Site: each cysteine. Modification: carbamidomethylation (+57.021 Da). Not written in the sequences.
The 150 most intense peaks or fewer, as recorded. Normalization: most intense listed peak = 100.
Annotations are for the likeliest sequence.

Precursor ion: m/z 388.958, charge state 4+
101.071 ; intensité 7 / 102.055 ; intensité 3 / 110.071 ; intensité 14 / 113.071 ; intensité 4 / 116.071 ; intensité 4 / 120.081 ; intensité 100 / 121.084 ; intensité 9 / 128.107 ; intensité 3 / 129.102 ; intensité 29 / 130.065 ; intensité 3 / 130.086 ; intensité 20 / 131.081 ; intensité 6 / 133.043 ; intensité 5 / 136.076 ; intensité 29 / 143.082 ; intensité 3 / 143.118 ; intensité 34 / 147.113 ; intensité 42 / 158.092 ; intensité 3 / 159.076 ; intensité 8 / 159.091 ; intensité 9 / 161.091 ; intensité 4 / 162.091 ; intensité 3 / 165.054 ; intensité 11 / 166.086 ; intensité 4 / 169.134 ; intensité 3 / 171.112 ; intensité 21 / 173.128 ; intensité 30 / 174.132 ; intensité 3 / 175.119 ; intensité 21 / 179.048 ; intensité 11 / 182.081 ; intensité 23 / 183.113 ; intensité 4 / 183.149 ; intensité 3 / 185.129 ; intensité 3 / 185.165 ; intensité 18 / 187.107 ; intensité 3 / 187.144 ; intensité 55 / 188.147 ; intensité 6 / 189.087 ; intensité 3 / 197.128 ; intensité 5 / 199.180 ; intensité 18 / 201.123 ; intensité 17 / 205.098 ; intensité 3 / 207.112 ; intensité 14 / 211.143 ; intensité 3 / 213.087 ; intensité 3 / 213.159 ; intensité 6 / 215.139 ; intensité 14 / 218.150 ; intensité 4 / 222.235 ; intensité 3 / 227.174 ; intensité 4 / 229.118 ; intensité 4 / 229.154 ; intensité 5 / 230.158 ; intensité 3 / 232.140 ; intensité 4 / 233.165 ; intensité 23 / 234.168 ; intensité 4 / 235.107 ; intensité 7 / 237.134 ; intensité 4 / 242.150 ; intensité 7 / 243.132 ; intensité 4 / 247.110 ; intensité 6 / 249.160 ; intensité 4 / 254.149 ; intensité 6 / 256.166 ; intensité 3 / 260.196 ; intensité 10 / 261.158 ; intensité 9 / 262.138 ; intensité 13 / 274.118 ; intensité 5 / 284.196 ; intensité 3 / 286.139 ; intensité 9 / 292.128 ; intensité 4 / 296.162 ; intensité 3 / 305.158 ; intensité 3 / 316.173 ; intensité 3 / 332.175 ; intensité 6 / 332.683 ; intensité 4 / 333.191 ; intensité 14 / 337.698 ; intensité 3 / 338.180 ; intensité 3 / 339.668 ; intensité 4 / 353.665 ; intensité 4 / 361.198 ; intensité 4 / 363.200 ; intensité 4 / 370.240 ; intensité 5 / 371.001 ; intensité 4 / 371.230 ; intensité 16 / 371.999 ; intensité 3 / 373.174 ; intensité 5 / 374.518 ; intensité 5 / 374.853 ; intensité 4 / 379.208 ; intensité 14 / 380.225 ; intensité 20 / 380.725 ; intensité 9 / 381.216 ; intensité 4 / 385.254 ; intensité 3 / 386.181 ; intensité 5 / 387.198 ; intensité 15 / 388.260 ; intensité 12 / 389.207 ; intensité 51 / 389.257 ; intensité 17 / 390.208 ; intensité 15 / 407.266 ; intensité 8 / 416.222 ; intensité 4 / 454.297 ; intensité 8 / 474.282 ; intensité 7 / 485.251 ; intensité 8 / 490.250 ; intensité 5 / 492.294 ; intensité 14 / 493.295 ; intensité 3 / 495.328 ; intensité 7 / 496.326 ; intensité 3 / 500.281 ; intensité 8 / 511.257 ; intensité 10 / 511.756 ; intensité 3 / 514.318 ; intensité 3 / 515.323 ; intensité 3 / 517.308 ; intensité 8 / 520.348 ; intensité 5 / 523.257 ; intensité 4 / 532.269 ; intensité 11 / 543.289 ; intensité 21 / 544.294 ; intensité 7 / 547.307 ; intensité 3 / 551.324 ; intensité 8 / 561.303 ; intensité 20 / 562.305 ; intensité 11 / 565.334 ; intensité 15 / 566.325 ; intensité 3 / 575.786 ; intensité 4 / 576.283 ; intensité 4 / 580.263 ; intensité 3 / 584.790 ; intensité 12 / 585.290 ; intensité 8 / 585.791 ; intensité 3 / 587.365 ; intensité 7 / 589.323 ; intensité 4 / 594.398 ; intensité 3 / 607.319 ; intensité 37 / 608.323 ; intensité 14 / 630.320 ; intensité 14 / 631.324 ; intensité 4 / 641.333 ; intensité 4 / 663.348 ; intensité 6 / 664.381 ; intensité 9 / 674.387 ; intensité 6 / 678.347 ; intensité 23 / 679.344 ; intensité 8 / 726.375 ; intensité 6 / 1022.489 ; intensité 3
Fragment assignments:
y1: 147.113
y2: 262.138
y4: 490.250
y6: 726.375
y9²⁺: 511.257
y10²⁺: 584.790
y11²⁺: 641.333
b2: 159.076
y1-H2O: 129.102
y1-NH3: 130.086
y3-H2O: 373.174
y10-H2O²⁺: 575.786
y10-NH3²⁺: 576.283
b3-H2O: 254.149
a2: 131.081
E immonium: 102.055
H immonium: 110.071
F immonium: 120.081
F immonium+i: 121.084
y9²⁺+i: 511.756
y10²⁺+i: 585.290
y10²⁺+2i: 585.791
ID: ASLLFGTHHVVEDK, 99%
PTMs: none
Chemical formula: C70H109N19O21
Share of listed intensity explained: 22%
Bond coverage: 8 of 13
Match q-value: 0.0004
Neutral mass: 1551.803 Da
Residues whose order the peaks leave open: A1-S2, G6-H8, H9-V10, V11-E12

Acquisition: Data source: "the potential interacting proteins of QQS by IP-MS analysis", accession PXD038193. Taxonomy: Arabidopsis thaliana. Sample conditions: material: anthers; time: flower stage 12-15; genotype: wild type; extract: anti-FLAG immunoprecipitation. The peptides result from digestion with trypsin. Spectra from LTQ, fragmentation method HCD.